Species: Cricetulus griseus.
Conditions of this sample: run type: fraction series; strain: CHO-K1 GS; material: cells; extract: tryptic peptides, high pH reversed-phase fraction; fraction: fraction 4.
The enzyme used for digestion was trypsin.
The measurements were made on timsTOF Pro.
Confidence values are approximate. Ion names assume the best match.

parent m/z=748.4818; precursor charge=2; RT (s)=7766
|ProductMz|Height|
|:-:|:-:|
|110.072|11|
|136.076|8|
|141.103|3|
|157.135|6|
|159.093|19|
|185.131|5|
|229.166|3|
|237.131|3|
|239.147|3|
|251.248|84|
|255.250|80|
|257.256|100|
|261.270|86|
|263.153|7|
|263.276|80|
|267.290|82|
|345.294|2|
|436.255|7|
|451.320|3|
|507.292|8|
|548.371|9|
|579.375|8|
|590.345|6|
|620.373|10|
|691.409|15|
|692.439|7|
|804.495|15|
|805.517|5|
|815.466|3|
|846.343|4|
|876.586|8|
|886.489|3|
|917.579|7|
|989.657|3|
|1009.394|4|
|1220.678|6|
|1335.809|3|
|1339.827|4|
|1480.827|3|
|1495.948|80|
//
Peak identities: 451.320 (y1 +K[+304.2071]), 579.375 (y2 +Q), 876.586 (y5 +ALL), 989.657 (y6 +I), 436.255 (b1 +[+304.2071]-M), 507.292 (b2 +A), 620.373 (b3 +I), 691.409 (b4 +A), 804.495 (b5 +L), 917.579 (b6 +L), 1495.948 (precursor)
Best match: [+304.2071]-MAIALLQK[+304.2071] (90%)
Modified residues: a TMTpro tag on the N-terminus and a TMTpro tag on K8 | Theoretical neutral mass: 1494.9453 Da | Precursor error: +2.5 ppm | Backbone bonds with an ion: 7 of 7 | Measured neutral mass: 1494.949 Da | Order not fixed by the main ion series: none